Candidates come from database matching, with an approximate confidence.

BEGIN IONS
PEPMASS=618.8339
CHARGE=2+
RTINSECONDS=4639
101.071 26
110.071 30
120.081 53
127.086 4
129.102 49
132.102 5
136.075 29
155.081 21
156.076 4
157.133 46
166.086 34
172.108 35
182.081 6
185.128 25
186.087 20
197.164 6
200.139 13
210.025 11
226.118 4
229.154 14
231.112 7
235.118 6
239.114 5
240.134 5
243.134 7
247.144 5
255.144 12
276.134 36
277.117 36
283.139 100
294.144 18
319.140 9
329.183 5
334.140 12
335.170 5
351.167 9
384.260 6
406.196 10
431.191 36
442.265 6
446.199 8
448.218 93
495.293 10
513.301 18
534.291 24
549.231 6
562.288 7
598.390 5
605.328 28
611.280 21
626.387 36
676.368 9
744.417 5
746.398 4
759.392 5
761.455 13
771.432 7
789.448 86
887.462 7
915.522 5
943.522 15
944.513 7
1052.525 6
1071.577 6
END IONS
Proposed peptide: ALAKELYPGQF (99%)
Modified residues: none; Chemical formula: C59H89N13O16; Calculated mass: 1235.6550 Da; Intensity explained: 75%; Backbone bonds with an ion: 8 of 10; From protein: NAD-dependent protein deacetylase sirtuin-2 (SIRT2, Q8IXJ6); Location: 133-143; Protein's organism: Homo sapiens
Interpreted peaks: 101.071 imm(Q) | 120.081 imm(F) | 127.086 internal-PG-28 | 136.075 imm(Y) | 155.081 internal-PG | 157.133 a2 | 166.086 y1 | 185.128 b2 | 186.087 internal-GQ | 200.139 internal-AK | 243.134 internal-EL | 276.134 y2-18 | 277.117 y2-17 | 283.139 internal-PGQ | 294.144 y2 | 329.183 internal-AKE | 334.140 y3-17 | 351.167 y3 | 384.260 b4 | 406.196 internal-ELY | 431.191 y4-17 | 442.265 internal-LAKE | 446.199 internal-YPGQ | 448.218 y4 | 495.293 b5-18 | 513.301 b5 | 534.291 internal-KELY | 598.390 a6 | 611.280 y5 | 626.387 b6 | 761.455 a7 | 771.432 b7-18 | 789.448 b7 | 915.522 a9 | 943.522 b9 | 1071.577 b10

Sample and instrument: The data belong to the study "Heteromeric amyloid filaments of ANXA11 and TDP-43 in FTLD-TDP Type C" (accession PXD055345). The biological material was derived from Homo sapiens. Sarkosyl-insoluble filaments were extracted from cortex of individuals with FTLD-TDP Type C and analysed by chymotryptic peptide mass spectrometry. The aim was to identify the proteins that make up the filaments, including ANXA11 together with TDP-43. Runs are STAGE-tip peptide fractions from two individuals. Conditions of this sample: material: prefrontal cortex, sarkosyl-insoluble filament extract; clinical group: FTLD-TDP type C; extract: sarkosyl-insoluble, chymotrypsin digest; fraction: 1. Peptides were produced with chymotrypsin as the protease. The mass spectrometer used was Q Exactive Plus, with HCD as the fragmentation method.